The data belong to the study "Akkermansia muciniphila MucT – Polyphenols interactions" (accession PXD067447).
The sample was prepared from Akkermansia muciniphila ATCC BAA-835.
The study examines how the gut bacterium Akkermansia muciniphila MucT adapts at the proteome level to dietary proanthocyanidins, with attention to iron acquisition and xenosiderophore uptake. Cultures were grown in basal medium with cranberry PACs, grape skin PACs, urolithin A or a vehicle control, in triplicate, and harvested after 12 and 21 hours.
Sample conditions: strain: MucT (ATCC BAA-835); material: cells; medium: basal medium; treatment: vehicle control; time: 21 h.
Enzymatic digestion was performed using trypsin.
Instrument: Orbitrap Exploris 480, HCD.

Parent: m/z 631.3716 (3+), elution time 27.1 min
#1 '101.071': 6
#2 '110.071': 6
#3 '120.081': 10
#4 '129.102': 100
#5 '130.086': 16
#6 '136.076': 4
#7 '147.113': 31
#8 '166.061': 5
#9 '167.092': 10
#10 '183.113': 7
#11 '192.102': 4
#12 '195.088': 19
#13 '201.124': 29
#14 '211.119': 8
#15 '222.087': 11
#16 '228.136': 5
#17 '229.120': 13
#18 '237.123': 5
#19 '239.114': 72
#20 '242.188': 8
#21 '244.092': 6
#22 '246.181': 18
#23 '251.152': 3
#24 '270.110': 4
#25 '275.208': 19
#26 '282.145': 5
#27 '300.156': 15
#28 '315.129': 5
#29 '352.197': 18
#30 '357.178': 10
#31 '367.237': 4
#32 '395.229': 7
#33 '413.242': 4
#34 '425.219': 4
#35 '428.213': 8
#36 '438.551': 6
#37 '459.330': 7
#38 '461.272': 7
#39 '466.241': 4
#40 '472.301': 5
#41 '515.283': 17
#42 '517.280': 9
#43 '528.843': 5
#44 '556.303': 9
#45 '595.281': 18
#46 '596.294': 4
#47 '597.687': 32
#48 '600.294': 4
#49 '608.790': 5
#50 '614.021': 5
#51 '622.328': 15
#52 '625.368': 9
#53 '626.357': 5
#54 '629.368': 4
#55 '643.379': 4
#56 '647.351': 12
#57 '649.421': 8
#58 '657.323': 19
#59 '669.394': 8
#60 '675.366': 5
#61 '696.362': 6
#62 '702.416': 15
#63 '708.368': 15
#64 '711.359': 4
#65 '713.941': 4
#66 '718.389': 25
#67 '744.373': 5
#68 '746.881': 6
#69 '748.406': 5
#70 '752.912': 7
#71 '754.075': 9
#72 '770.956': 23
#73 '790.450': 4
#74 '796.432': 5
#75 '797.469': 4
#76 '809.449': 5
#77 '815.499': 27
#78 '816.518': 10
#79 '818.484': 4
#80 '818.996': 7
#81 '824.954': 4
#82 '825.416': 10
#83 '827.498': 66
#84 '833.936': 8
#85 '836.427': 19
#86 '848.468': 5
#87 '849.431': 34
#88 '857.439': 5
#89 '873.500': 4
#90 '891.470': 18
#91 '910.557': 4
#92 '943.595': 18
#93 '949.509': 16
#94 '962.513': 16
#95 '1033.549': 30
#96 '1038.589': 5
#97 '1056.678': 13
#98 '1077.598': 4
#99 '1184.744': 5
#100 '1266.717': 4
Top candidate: THLNELQLKINEALKK
Match probability: 99%
Modifications: none | Formula: C84H146N24O25 | Precursor mass error: +2.0 ppm | Explained intensity: 51% | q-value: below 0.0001
Fragment assignments: y1 +K = 147.113 | y2 +K = 275.208 | y4 +AL = 459.330 | y6 +NE = 702.416 | y7 +I = 815.499 | y8 +K = 943.595 | y8++ = 472.301 | y9 +L = 1056.678 | y9++ = 528.843 | y10 +Q = 1184.744 | y12++ +EL = 713.941 | y13++ +N = 770.956 | y14++ +L = 827.498 | y15+++ +H = 597.687 | b2 +TH = 239.114 | b3 +L = 352.197 | b4 +N = 466.241 | b5 +E = 595.281 | b6 +L = 708.368 | b7 +Q = 836.427 | b8 +L = 949.509 | b9 +K = 1077.598 | b13++ = 752.912 | b14++ +L = 809.449 | b15++ +K = 873.500 | y1-H2O = 129.102 | y1-NH3 = 130.086 | a2 = 211.119 | precursor-H2O+++ = 625.368 | int. NEA = 315.129 | int. LNE = 357.178 | int. INEA = 428.213 | Imm-Q = 101.071 | Imm-H = 110.071
Further peaks fit a co-eluting peptide: EVALMAWGEKK, charge 2, m/z 631.33; its peaks: b2 = 229.120 | b3 = 300.156 | b4 = 413.242 | y4 = 461.272 | y5 = 647.351 | y6 = 718.389 | y7 = 849.431 | y8 = 962.513 | y9 = 1033.549